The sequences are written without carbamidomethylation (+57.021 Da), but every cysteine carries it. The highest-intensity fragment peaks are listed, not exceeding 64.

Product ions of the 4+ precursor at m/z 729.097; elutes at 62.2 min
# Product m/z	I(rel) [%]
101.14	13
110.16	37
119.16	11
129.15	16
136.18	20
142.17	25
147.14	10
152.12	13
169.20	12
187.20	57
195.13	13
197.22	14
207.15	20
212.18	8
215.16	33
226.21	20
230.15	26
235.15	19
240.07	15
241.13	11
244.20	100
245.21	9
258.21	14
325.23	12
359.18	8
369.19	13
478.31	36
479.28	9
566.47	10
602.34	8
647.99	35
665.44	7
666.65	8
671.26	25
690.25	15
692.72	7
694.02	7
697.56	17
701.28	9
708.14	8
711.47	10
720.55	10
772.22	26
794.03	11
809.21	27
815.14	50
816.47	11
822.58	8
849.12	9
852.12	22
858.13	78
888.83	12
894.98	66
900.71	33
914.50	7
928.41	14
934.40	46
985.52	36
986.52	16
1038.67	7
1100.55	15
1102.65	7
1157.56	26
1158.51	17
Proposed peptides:
* LTQEQMDNFRQEVHGN[Deamidated]GLSSYPHPK (0.90)
Elemental formula: C125H189N37O42S | Bonds covered: 15 of 24 | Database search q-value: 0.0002 | Neutral mass: 2912.359 Da
Peaks accounted for:
m/z 110.16: H immonium
m/z 129.15: y1-H2O
m/z 136.18: Y immonium
m/z 147.14: y1
m/z 187.20: a2
m/z 197.22: b2-H2O
m/z 215.16: b2
m/z 226.21: y2-H2O
m/z 244.20: y2
m/z 325.23: b3-H2O
m/z 478.31: y4
m/z 479.28: y4 M+1
m/z 647.99: y12^2
m/z 690.25: y18^3
m/z 697.56: y13^2
m/z 772.22: y20^3
m/z 815.14: y21^3
m/z 858.13: y22^3
m/z 900.71: y23^3
m/z 928.41: y8
m/z 934.40: y24^3
m/z 985.52: y9
m/z 986.52: y9 M+1
m/z 1100.55: y10
m/z 1157.56: y11
m/z 1158.51: y11 M+1

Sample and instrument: The sample under study is from Salmonella phage SPN3US. Sample conditions: material: cells; medium: M9CA medium with glucose. Peptides were generated by digestion with trypsin. The instrument was Orbitrap Fusion Lumos. Low-resolution MS/MS; allow 0.5 m/z on fragment masses.